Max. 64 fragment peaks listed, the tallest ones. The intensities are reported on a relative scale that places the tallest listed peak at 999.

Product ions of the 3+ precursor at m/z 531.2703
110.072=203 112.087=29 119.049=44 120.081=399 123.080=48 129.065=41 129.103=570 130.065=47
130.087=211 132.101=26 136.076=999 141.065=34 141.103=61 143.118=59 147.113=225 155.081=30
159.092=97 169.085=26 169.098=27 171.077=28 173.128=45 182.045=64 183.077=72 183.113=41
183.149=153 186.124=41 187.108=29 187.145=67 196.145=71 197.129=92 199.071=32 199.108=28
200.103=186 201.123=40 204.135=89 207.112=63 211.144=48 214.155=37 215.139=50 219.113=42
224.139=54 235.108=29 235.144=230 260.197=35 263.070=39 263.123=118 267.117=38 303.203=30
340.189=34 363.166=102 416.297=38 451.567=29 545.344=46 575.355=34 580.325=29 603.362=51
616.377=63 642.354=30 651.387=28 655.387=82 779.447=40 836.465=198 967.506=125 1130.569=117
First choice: VYAQYMGYAERLK (confident, 99%)
PTMs: none | Formula: C73H110N18O20S | Calculated monoisotopic mass: 1590.7864 Da | Error: +1.6 ppm | Share of listed intensity explained: 50% | Protein match: Adenylosuccinate synthetase (purA, A0A0K2GHK8) | Protein positions: 186-198 | Organism: Nitrospira moscoviensis | Precursor neutral mass: 1590.789 Da | Residues whose order the peaks leave open: V1-Q4
Fragment matches: {"immonium Y": 136.08, "y1-H2O+": 129.10, "a2+": 235.14, "y1+": 147.11, "y1-NH3+": 130.09, "y7+": 836.47, "y8+": 967.51, "y9+": 1130.57, "internal-YAQ": 363.17, "y5+": 616.38, "y4+": 545.34, "y6+": 779.45, "y3+": 416.30, "y2+": 260.20, "immonium R-NH3": 112.09}

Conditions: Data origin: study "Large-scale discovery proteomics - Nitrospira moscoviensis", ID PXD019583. The sample was prepared from Nitrospira moscoviensis. Proteolysis: trypsin. Instrument of acquisition: Q Exactive.